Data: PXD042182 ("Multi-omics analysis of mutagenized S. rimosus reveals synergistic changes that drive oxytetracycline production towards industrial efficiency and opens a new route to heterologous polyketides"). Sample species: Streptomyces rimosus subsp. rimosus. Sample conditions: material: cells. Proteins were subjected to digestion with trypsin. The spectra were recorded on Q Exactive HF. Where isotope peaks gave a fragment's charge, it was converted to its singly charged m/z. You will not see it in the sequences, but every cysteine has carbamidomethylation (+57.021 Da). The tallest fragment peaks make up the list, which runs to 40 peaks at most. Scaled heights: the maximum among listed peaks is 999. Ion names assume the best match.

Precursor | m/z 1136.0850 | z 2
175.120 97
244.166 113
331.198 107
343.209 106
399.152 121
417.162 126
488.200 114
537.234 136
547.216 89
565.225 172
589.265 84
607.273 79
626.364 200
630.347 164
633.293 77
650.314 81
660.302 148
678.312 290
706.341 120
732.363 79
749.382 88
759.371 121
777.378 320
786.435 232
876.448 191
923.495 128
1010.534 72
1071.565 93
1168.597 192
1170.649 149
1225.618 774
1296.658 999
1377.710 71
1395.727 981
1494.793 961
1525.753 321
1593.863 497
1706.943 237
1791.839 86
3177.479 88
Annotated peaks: y2+ (244.166) | y3+ (331.198) | a6+ (537.234) | b6-H2O+ (547.216) | b6+ (565.225) | y6+ (630.347) | a7+ (650.314) | b7-H2O+ (660.302) | b7+ (678.312) | a8+ (749.382) | b8-H2O+ (759.371) | b8+ (777.378) | y8+ (786.435) | b9+ (876.448) | y9+ (923.495) | y10+ (1010.534) | y12+ (1168.597) | y13+ (1225.618) | y14+ (1296.658) | y15-H2O+ (1377.710) | y15+ (1395.727) | y16+ (1494.793) | y17+ (1593.863) | y18+ (1706.943)
Candidates, best first:
  AASDGYLVVVAGGTSHGVGLESPK | almost certain
Mass error: +0.5 ppm | Explained intensity: 79% | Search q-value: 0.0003 | Protein: Alanine racemase (SRIMR7_19595, A0ABY3Z3F9) | Taxon: Streptomyces rimosus | Neutral mass: 2270.155 Da | Order taken from the database: A1-Y6, G13-T14, G17-V18, G19-E21, P23-K24